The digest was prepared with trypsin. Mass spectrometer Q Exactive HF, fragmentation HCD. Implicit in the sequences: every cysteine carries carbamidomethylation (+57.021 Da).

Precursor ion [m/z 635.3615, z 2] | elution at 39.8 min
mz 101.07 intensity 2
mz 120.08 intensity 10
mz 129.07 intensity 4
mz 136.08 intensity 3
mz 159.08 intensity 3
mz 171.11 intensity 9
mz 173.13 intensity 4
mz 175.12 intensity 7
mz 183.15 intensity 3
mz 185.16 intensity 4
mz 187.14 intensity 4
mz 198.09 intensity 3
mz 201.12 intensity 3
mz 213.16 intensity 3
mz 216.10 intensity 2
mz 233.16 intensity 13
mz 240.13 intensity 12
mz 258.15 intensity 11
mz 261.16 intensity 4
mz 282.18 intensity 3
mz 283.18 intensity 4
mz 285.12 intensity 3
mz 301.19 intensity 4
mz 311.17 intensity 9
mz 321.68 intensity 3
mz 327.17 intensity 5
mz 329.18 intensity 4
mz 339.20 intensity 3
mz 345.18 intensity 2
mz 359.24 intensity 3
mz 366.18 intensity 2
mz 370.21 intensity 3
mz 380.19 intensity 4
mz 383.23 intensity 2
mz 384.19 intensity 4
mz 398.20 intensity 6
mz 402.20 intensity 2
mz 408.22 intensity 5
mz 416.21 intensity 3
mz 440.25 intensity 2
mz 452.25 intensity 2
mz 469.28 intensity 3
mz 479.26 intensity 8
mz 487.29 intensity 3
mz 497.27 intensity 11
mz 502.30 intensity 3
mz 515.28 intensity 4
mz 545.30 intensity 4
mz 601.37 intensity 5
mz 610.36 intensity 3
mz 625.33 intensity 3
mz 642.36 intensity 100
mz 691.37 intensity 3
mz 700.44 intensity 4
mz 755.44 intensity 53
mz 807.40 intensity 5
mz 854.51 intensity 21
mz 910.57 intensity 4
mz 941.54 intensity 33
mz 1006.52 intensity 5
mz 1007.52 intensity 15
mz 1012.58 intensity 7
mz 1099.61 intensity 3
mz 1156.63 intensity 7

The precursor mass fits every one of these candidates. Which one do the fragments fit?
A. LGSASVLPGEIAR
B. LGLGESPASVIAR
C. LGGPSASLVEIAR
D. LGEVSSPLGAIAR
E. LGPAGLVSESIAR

A fits best.

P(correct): 99%
Annotation:
int SA 159.08
b2 171.11
y1 175.12
int VL-28 185.16
int GSA-18 198.09
int VL 213.16
int GSA 216.10
b3-18 240.13
b3 258.15
a4 301.19
b4-18 311.17
y6^2+ 321.68
b4 329.18
int SASV 345.18
y3 359.24
b5-18 398.20
b5 416.21
a6 487.29
b6-18 497.27
b6 515.28
y5 545.30
b7-18 610.36
y6-17 625.33
y6 642.36
y7 755.44
y8 854.51
y9 941.54
y10 1012.58
y11 1099.61
y12 1156.63